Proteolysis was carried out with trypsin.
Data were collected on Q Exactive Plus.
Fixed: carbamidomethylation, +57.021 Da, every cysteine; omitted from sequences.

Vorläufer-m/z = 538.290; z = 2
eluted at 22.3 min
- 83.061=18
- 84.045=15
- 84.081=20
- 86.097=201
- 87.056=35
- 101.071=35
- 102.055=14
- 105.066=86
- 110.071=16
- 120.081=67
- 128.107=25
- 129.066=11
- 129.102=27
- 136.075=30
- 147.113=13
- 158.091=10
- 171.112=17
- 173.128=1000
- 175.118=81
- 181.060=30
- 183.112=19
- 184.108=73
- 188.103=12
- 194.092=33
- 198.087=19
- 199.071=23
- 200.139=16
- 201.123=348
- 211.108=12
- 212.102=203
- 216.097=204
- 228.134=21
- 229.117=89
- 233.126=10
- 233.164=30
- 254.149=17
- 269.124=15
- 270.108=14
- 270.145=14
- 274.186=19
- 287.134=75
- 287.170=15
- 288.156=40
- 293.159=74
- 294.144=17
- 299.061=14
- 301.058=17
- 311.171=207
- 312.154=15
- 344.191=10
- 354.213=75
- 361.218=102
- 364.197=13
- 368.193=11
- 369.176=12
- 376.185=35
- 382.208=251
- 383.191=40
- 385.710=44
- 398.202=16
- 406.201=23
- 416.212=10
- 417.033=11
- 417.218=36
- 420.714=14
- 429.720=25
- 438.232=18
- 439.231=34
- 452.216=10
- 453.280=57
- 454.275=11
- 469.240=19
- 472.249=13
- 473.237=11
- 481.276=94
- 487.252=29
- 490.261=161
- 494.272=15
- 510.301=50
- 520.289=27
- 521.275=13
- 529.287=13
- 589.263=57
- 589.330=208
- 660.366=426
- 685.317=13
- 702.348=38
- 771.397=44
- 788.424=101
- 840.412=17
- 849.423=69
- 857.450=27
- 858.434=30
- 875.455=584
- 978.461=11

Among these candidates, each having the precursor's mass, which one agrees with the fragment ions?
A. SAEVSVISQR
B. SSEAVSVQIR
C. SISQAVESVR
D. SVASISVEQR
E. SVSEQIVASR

C fits best. b and y ions matched: 1 for A, 1 for B, 13 for C, 1 for D and 1 for E.

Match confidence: near certain
Assignments: {"84.045": "Imm-E-H2O", "86.097": "Imm-L/I", "101.071": "Imm-Q", "102.055": "Imm-E", "158.091": "y1-NH3", "171.112": "AV internal", "173.128": "a2", "175.118": "y1", "183.112": "b2-H2O", "188.103": "SQ-CO internal", "198.087": "SQ-H2O internal", "201.123": "b2", "216.097": "SQ internal", "269.124": "SQA-H2O internal", "270.145": "b3-H2O", "274.186": "y2", "287.134": "SQA internal", "288.156": "b3", "344.191": "y3-NH3", "361.218": "y3", "385.710": "y7-H2O++", "398.202": "b4-H2O", "416.212": "b4", "429.720": "y8-NH3++", "438.232": "y8++", "469.240": "b5-H2O", "472.249": "y4-H2O", "473.237": "y4-NH3", "487.252": "b5", "490.261": "y4", "529.287": "p-H2O++", "589.330": "y5", "660.366": "y6", "771.397": "y7-NH3", "788.424": "y7", "857.450": "y8-H2O", "858.434": "y8-NH3", "875.455": "y8"}
Probable co-eluting peptide: VEFIGDQNR (2+, m/z 539.27): b2 229.117, b3 376.185, y3 417.218, y6 702.348, y7 849.423, y8 978.461